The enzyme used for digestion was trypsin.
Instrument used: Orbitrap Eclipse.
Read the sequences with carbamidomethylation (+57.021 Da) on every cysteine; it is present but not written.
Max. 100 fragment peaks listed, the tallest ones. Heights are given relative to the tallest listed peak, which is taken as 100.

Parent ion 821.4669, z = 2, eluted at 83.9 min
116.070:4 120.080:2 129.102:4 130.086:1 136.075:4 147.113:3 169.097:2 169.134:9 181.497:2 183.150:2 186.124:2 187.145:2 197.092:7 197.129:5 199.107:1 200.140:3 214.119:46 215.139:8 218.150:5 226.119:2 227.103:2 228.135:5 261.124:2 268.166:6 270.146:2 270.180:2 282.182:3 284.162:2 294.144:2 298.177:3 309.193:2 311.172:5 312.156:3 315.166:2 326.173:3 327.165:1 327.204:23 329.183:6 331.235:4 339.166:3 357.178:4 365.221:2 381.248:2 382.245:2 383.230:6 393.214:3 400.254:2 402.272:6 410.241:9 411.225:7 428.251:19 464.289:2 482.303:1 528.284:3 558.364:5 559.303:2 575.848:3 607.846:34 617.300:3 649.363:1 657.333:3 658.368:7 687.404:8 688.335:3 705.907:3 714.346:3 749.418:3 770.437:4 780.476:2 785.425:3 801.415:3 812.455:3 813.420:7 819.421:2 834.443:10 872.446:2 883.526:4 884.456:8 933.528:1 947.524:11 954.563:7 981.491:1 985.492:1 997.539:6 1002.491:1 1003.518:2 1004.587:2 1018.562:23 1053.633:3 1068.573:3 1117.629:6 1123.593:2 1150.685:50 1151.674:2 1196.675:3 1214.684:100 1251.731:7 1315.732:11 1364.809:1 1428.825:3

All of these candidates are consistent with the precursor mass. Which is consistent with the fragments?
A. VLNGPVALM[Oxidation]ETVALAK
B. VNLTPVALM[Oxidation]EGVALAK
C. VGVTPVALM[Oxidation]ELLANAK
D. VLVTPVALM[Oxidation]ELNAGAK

The answer is VNLTPVALM[Oxidation]EGVALAK, option B.

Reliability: confident
Identified fragments: 1214.684 = y12 | 1150.685 = y12-CH4SO | 214.119 = b2 | 607.846 = y12++ | 1018.562 = y10 | 327.204 = b3 | 428.251 = b4 | 947.524 = y9 | 1315.732 = y13 | 834.443 = y8 | 169.134 = internal PV-CO | 410.241 = b4-H2O | 215.139 = internal LT | 687.404 = y7 | 954.563 = y10-CH4SO | 197.092 = b2-NH3 | 411.225 = b4-NH3 | 658.368 = y13++ | 1251.731 = y13-CH4SO | 402.272 = y4 | 268.166 = internal PVA | 329.183 = internal NLT | 1117.629 = y11 | 197.129 = internal PV | 218.150 = y2 | 558.364 = y6 | 311.172 = internal NLT-H2O | 228.135 = internal NL | 883.526 = y9-CH4SO | 129.102 = y1-H2O | 357.178 = internal EGVA | 331.235 = y3 | 770.437 = y8-CH4SO | 812.455 = prec-H2O++ | 1053.633 = y11-CH4SO | 200.140 = y2-H2O | 298.177 = internal TPV | 1196.675 = y12-H2O | 1428.825 = y14 | 705.907 = y14-H2O++ | 657.333 = internal PVALM[Oxidation]E | 575.848 = y12-CH4SO++ | 147.113 = y1 | 528.284 = internal PVALM[Oxidation] | 186.124 = a2 | 381.248 = internal PVAL | 309.193 = b3-H2O | 187.145 = internal LT-CO | 400.254 = a4 | 1123.593 = b11-H2O | 649.363 = y13-H2O++ | 130.086 = y1-NH3 | 199.107 = internal TP | 1364.809 = y14-CH4SO